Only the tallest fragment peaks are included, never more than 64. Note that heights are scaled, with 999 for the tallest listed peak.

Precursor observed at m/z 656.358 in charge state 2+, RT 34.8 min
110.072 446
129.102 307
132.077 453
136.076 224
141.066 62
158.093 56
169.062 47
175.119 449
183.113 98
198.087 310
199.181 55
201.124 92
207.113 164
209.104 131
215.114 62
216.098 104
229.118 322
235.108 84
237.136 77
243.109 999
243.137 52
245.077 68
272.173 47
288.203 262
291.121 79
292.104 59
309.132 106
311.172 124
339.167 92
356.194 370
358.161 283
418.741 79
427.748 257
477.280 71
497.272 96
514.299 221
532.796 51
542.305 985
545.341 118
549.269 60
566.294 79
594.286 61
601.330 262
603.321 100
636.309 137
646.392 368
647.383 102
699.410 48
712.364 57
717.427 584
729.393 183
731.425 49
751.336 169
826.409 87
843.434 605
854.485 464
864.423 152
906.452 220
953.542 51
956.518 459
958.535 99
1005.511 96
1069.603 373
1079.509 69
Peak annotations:
y1 +R 175.119
y2 +L 288.203
y4 +PE 514.299
y5 +S 601.330
y6 +Q 729.393
y7 +N 843.434
y8 +L 956.518
y9 +L 1069.603
b2 +[+57.0215]-GQ 243.109
b3 +L 356.194
y1-NH3 158.093
y4-NH3 497.272
y6-NH3 712.364
y7-NH3 826.409
b3-NH3 339.167
b5-NH3 566.294
a2 215.114
Leading candidate: [+57.0215]-GQLLNQSPELR - 0.70 / something else - 0.30

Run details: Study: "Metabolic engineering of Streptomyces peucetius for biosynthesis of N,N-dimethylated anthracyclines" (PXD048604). Sample organism: Streptomyces peucetius subsp. caesius. Proteins were digested with trypsin. Mass spectrometer: Q Exactive HF. Fragmentation method: HCD.